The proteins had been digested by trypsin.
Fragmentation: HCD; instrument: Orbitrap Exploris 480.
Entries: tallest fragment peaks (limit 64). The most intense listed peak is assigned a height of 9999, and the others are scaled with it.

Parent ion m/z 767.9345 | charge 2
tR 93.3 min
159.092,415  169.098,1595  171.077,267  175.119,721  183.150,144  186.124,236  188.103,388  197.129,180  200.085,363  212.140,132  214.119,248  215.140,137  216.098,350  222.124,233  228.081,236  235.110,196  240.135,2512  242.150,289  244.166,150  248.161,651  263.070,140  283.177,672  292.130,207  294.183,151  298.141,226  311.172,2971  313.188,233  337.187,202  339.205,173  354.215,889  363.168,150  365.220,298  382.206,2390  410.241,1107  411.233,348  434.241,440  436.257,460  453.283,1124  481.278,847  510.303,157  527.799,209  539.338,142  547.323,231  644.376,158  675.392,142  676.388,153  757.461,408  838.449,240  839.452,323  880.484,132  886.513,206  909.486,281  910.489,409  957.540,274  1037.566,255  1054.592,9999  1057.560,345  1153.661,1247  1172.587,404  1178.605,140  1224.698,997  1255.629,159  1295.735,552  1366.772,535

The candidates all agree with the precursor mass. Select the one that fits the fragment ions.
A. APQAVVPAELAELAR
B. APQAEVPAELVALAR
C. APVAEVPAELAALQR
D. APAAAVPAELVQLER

APAAAVPAELVQLER, candidate D. Series b and y, matched ions: 3 for A, 3 for B, 5 for C and 15 for D.

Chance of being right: 99%
Ions assigned: 169.098 b2, 175.119 y1, 197.129 int(VP), 212.140 a3, 214.119 int(AAA), 222.124 b3-H2O, 240.135 b3, 242.150 int(QL), 283.177 a4, 298.141 int(PAE), 311.172 b4, 313.188 int(AAAV), 339.205 int(AAVP), 354.215 a5, 382.206 b5, 410.241 int(PAAAV), 453.283 a6, 481.278 b6, 527.799 y9^2+, 644.376 y5, 757.461 y6, 957.540 y8, 1037.566 y9-NH3, 1054.592 y9, 1153.661 y10, 1224.698 y11, 1295.735 y12, 1366.772 y13
Likely co-fragmented peptide: NTM[Oxidation]DFAYQLWTK (2+, m/z 767.36): 216.098 b2, 248.161 y2, 434.241 y3, 547.323 y4, 838.449 y6, 909.486 y7